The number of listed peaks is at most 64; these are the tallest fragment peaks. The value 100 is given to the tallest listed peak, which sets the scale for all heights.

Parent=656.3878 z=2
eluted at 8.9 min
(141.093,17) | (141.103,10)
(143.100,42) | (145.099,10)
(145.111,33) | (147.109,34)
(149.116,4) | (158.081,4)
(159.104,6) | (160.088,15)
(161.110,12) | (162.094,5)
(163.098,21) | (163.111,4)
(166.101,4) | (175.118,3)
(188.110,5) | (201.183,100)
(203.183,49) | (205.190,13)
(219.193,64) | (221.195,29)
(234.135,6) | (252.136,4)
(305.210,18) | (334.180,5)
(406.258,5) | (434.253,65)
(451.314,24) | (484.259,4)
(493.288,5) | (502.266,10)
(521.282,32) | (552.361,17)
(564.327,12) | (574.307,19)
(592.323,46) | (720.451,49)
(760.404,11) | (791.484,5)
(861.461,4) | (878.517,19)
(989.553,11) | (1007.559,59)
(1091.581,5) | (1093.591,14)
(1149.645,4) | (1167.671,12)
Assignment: [+304.2054]-ESAPATK[+304.2054]
Estimated confidence: secure, 99%
Alternative assignments: none in contention
Monoisotopic mass: 1310.7655 Da
Precursor error: -3.4 ppm
From protein: Brain abundant membrane attached signal protein 1 (A0A3Q1H150)
Location: 117-123
Organism: Acanthochromis polyacanthus
Order taken from the database: P4-A5
Peak identities:
| m/z | ion |
|---|---|
| 305.210 | tag ion |
| 406.258 | a1 |
| 434.253 | b1 |
| 451.314 | y1 |
| 493.288 | a2 |
| 521.282 | b2 |
| 552.361 | y2 |
| 564.327 | a3 |
| 574.307 | b3-18 |
| 592.323 | b3 |
| 720.451 | y4 |
| 760.404 | b5 |
| 791.484 | y5 |
| 861.461 | b6 |
| 878.517 | y6 |

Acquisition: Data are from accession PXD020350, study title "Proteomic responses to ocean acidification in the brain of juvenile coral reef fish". Organism of origin: Acanthochromis polyacanthus. Recorded for this sample: material: whole brain; time: juvenile, 5 weeks old; extract: protein, tryptic peptides, SCX fractionated; mixed channels: control and elevated CO2 (short-term, long-term, inter-generational) for sensitive and tolerant parental phenotypes. Digestion: trypsin. The spectra were recorded on Q Exactive HF.